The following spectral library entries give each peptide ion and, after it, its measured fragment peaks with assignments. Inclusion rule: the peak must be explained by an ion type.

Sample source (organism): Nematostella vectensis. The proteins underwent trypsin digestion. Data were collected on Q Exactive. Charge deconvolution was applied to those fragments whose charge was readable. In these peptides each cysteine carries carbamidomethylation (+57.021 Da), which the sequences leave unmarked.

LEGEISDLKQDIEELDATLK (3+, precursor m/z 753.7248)
(187.071 6) <int. EG>
(215.139 52) <a2>
(242.186 4) <y2-18>
(243.134 34) <b2>
(260.197 7) <y2>
(298.103 4) <int. EGE-18>
(300.155 16) <b3>
(316.113 6) <int. EGE>
(316.150 6) <int. ISD>
(361.244 8) <y3>
(401.200 6) <a4>
(411.186 5) <b4-18>
(429.195 12) <b4>
(432.282 15) <y4>
(547.308 11) <y5>
(660.393 10) <y6>
(789.433 15) <y7>
(900.466 4) <y8-18>
(918.476 25) <y8>
(1031.557 10) <y9>
(1146.590 17) <y10>
(1228.605 7) <b11>
(1257.623 10) <y11-17>
(1274.646 24) <y11>
(1402.739 25) <y12>
(1515.824 20) <y13>
(1630.849 7) <y14>
(1717.883 38) <y15>
(1830.966 32) <y16>
(1960.001 4) <y17>
(1999.009 17) <y18-18>
(2017.029 100) <y18>
(2128.054 11) <y19-18>
(2146.074 31) <y19>
Confidence: 99%